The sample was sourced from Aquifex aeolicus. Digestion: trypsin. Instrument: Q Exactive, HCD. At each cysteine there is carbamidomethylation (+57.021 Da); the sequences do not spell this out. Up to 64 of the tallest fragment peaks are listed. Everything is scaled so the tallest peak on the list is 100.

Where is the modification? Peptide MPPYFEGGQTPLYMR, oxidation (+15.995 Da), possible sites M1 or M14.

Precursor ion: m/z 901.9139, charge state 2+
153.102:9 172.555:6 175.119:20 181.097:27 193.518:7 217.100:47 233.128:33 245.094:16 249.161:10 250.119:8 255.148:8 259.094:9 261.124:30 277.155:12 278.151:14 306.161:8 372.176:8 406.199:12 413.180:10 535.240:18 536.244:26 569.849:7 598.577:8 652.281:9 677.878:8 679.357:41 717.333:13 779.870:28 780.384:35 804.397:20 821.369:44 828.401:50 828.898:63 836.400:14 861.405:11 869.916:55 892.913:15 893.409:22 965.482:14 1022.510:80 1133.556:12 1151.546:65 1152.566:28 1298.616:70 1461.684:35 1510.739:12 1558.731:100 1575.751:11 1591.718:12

A fit to y9 at 1022.510, y11 at 1298.616 and y13 at 1558.731 is obtained with M1 and not with M14. The modification resides on M1; written in full, M(ox)PPYFEGGQTPLYMR.

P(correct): 0.99
Peak assignments:
y1 175.119
y2 306.161
y5 679.357
y8 965.482
y9 1022.510
y10 1151.546
y11 1298.616
y12 1461.684
y13 1558.731
y13(2+) 779.870
y14(2+) 828.401
b2 245.094
b5 652.281
y10-H2O 1133.556
b2-CH4SO 181.097
b3-CH4SO 278.151
a2 217.100
p-CH4SO(2+) 869.916
p-H2O(2+) 892.913
p-NH3(2+) 893.409
PY-CO internal 233.128
LY-CO internal 249.161
PY internal 261.124
LY internal 277.155
y14(2+) isotope 828.898